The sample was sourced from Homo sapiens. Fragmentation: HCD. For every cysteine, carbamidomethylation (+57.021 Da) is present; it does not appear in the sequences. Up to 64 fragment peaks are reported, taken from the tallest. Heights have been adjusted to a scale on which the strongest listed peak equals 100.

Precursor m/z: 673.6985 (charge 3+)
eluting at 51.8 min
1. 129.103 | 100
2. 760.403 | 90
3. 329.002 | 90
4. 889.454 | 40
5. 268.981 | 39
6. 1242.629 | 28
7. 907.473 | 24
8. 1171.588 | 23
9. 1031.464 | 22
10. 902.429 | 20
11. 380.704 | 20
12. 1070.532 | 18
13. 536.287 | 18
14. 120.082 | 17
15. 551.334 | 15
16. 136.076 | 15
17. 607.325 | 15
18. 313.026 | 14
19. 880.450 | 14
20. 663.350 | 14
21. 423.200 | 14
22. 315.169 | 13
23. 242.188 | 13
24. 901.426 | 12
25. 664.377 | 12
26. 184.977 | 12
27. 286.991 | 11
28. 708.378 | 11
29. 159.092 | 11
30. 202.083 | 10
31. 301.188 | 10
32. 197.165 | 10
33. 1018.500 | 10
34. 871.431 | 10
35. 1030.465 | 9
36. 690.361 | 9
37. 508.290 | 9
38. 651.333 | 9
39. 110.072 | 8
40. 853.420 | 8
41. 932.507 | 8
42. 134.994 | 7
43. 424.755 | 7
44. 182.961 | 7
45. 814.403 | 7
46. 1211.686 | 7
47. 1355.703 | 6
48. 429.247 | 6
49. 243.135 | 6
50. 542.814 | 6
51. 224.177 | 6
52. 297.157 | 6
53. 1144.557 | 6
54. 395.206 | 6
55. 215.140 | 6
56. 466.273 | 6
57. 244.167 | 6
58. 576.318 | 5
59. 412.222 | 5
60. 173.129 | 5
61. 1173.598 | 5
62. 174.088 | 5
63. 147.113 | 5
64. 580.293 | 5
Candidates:
- KIPTSHLATYFPSFQGPK | confident
PTMs: none; Elemental formula: C96H143N23O25; Calculated monoisotopic mass: 2018.0625 Da; Error: +5.5 ppm; Source protein: Guanine nucleotide-binding protein subunit alpha-15 (GNA15, P30679); Protein's organism: Homo sapiens; Order taken from the database: K1-I2, P3-H6
Peaks accounted for:
imm(H) 110.07
imm(F) 120.08
y_1-H2O 129.10
imm(Y) 136.08
y_1 147.11
b_2-H2O 224.18
b_2 242.19
y_2 244.17
y_3 301.19
y_7^2 380.70
y_4-NH3 412.22
internal PTSH 423.20
b_8^2 424.76
y_4 429.25
b_9-H2O^2 466.27
internal PTSHL 536.29
y_5 576.32
internal PTSHLA 607.33
y_6 663.35
b_6 664.38
y_7 760.40
y_16-H2O^2 880.45
y_16^2 889.45
y_8 907.47
y_9 1070.53
y_10 1171.59
y_11 1242.63
y_12 1355.70